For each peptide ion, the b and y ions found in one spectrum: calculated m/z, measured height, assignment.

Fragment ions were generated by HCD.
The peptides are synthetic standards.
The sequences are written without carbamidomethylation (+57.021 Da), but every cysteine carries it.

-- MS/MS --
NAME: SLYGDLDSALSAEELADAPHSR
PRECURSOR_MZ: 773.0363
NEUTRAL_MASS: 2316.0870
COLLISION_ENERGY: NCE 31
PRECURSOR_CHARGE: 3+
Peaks
175.119|39.1 [y1], 200.109|7.0 [y3^2],
201.123|89.6 [b2], 262.151|19.3 [y2],
377.186|5.8 [y7^2], 399.210|7.3 [y3],
421.208|9.0 [b4], 496.263|85.4 [y4],
567.300|100.0 [y5], 641.805|8.1 [y12^2],
682.327|56.0 [y6], 698.347|7.2 [y13^2],
753.364|74.4 [y7], 834.895|10.0 [y16^2],
866.448|38.1 [y8], 891.437|7.8 [y17^2],
995.490|28.0 [y9], 1122.531|13.1 [b11],
1124.533|37.7 [y10], 1195.570|31.0 [y11],
1282.602|57.1 [y12], 1395.686|18.4 [y13],
1466.723|10.8 [y14]

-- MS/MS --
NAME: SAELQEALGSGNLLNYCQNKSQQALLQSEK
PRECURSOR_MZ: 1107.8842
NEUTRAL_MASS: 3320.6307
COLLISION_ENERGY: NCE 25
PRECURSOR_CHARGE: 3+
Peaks
147.113|6.3 [y1], 159.076|29.5 [b2],
288.119|95.3 [b3], 363.187|27.0 [y3],
401.203|26.2 [b4], 491.246|28.7 [y4],
529.262|14.3 [b5], 604.330|28.1 [y5],
658.304|27.1 [b6], 687.373|7.9 [y12^2],
717.414|21.7 [y6], 729.341|34.0 [b7],
788.451|14.8 [y7], 831.417|10.7 [y14^2],
842.425|18.4 [b8], 912.949|15.3 [y15^2],
916.510|13.0 [y8], 969.971|22.0 [y16^2],
1026.513|16.3 [y17^2], 1083.055|7.8 [y18^2],
1096.026|5.5 [b20^2], 1131.600|25.6 [y10],
1140.076|10.6 [y19^2], 1168.587|35.3 [y20^2],
1203.571|8.2 [b22^2], 1212.103|28.5 [y21^2],
1240.614|100.0 [y22^2], 1297.156|29.8 [y23^2],
1332.674|32.0 [y24^2], 1359.661|6.3 [b25^2],
1397.195|20.4 [y25^2], 1461.225|9.2 [y26^2],
1661.828|9.0 [y14]

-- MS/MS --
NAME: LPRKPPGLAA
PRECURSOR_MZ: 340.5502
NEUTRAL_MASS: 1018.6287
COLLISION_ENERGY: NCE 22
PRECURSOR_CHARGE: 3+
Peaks
161.092|10.3 [y2], 211.144|1.6 [b2],
367.245|1.7 [b3], 373.737|14.6 [b7^2],
430.279|74.3 [b8^2], 453.780|9.1 [y9^2],
465.798|100.0 [b9^2], 495.340|0.9 [b4],
746.467|4.9 [b7]

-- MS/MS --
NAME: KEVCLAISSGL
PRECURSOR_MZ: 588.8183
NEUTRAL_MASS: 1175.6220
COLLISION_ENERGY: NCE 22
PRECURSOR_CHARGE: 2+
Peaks
132.102|19.0 [y1], 189.123|54.1 [y2],
258.145|4.2 [b2], 276.155|34.7 [y3],
315.668|0.4 [b5^2], 351.186|3.7 [b6^2],
357.213|8.5 [b3], 363.187|67.8 [y4],
407.728|10.2 [b7^2], 451.244|11.0 [b8^2],
476.271|21.3 [y5], 494.760|1.4 [b9^2],
517.244|7.3 [b4], 523.271|6.3 [b10^2],
547.309|18.8 [y6], 630.328|28.0 [b5],
660.393|4.2 [y7], 701.365|39.3 [b6],
814.449|100.0 [b7], 820.423|5.2 [y8],
901.481|36.9 [b8], 919.492|1.3 [y9],
988.513|28.9 [b9], 1045.535|27.3 [b10]

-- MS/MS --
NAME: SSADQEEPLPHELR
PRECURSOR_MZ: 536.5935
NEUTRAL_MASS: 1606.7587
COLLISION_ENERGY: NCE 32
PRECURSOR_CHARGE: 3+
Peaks
175.071|21.4 [b2], 175.119|5.9 [y1],
246.108|1.8 [b3], 277.656|4.2 [y4^2],
288.203|13.7 [y2], 326.182|33.6 [y5^2],
361.135|6.1 [b4], 382.724|2.3 [y6^2],
417.246|9.2 [y3], 431.251|23.4 [y7^2],
489.194|1.9 [b5], 495.772|2.0 [y8^2],
554.305|9.8 [y4], 560.293|4.7 [y9^2],
618.237|1.7 [b6], 624.323|3.0 [y10^2],
651.357|100.0 [y5], 681.836|7.7 [y11^2],
717.355|5.1 [y12^2], 747.279|2.3 [b7],
764.441|5.9 [y6], 861.494|77.7 [y7],
990.537|11.9 [y8], 1119.579|6.8 [y9]

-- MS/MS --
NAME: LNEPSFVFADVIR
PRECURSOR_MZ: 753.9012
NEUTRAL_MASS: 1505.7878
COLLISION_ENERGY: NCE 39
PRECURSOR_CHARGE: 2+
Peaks
175.119|36.4 [y1], 228.134|100.0 [b2],
288.203|10.5 [y2], 357.177|17.3 [b3],
360.706|0.4 [y6^2], 387.271|64.8 [y3],
502.298|13.6 [y4], 573.336|26.8 [y5],
575.816|2.4 [y10^2], 688.330|0.5 [b6],
720.404|76.0 [y6], 819.472|42.6 [y7],
966.541|23.2 [y8], 1053.573|34.7 [y9],
1150.625|93.0 [y10], 1279.668|9.3 [y11],
1393.711|2.2 [y12]

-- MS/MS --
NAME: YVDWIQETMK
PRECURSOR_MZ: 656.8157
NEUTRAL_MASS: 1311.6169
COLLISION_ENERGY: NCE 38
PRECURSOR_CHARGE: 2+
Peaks
147.113|66.3 [y1], 263.139|81.2 [b2],
278.153|52.0 [y2], 378.166|79.1 [b3],
379.201|100.0 [y3], 508.244|81.1 [y4],
564.245|6.0 [b4], 636.302|91.3 [y5],
749.386|94.9 [y6], 935.466|43.3 [y7],
1050.492|84.7 [y8], 1149.561|11.1 [y9]

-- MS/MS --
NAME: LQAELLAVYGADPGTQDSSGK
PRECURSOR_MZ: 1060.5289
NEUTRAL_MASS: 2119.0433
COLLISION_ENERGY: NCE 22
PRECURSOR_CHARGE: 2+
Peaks
147.113|1.7 [y1], 204.134|6.5 [y2],
242.150|1.6 [b2], 291.166|6.2 [y3],
313.187|2.8 [b3], 378.198|6.2 [y4],
442.230|8.5 [b4], 493.225|9.0 [y5],
555.314|26.7 [b5], 621.284|5.9 [y6],
668.398|38.9 [b6], 722.332|2.1 [y7],
739.435|62.5 [b7], 779.353|2.5 [y8],
838.503|83.6 [b8], 876.406|100.0 [y9],
904.439|1.1 [y18^2], 991.433|33.8 [y10],
1001.567|39.5 [b9], 1058.588|13.3 [b10],
1062.470|21.0 [y11], 1119.491|80.3 [y12],
1129.625|14.1 [b11], 1244.652|20.4 [b12],
1282.555|79.4 [y13], 1381.623|26.4 [y14],
1452.660|26.6 [y15], 1499.774|1.6 [b15],
1565.744|8.6 [y16], 1678.828|1.5 [y17],
1807.871|0.7 [y18]

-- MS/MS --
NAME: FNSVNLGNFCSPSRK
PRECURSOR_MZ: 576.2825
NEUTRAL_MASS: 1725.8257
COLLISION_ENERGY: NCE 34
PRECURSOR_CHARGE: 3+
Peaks
147.113|33.3 [y1], 262.119|70.9 [b2],
287.669|3.2 [y5^2], 303.214|4.8 [y2],
349.151|19.1 [b3], 367.684|6.7 [y6^2],
441.219|7.6 [y7^2], 448.219|7.3 [b4],
487.299|68.4 [y4], 498.240|8.3 [y8^2],
526.751|38.5 [y9^2], 574.331|77.2 [y5],
583.293|26.4 [y10^2], 640.314|47.9 [y11^2],
689.848|12.7 [y12^2], 732.367|3.2 [b7],
733.364|32.6 [y13^2], 734.361|88.0 [y6],
790.386|13.0 [y14^2], 846.410|3.6 [b8],
881.430|38.5 [y7], 995.473|25.7 [y8],
1052.494|100.0 [y9], 1165.578|17.9 [y10],
1279.621|19.3 [y11]

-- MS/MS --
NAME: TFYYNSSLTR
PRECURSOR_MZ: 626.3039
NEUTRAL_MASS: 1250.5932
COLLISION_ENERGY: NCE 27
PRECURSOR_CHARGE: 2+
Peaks
175.119|3.4 [y1], 249.123|45.5 [b2],
276.167|2.9 [y2], 389.251|1.7 [y3],
412.187|12.1 [b3], 476.283|6.8 [y4],
502.246|5.5 [y8^2], 563.315|15.7 [y5],
677.358|38.4 [y6], 840.421|57.7 [y7],
1003.484|100.0 [y8], 1150.553|0.9 [y9]

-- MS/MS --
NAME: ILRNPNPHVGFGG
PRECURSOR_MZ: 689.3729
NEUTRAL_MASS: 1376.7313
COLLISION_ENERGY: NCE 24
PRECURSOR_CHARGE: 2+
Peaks
227.175|2.4 [b2], 280.129|9.9 [y3],
337.151|6.6 [y4], 354.711|7.2 [b6^2],
383.277|6.2 [b3], 403.238|6.1 [b7^2],
436.219|24.1 [y5], 471.767|70.3 [b8^2],
497.319|9.6 [b4], 521.301|100.0 [b9^2],
549.812|38.8 [b10^2], 573.278|5.2 [y6],
576.289|7.1 [y11^2], 623.346|58.7 [b11^2],
632.831|4.1 [y12^2], 651.857|18.2 [b12^2],
670.331|29.5 [y7], 708.415|50.8 [b6],
805.468|8.2 [b7], 881.426|7.8 [y9],
942.527|31.4 [b8], 995.469|4.4 [y10],
1041.595|4.8 [b9]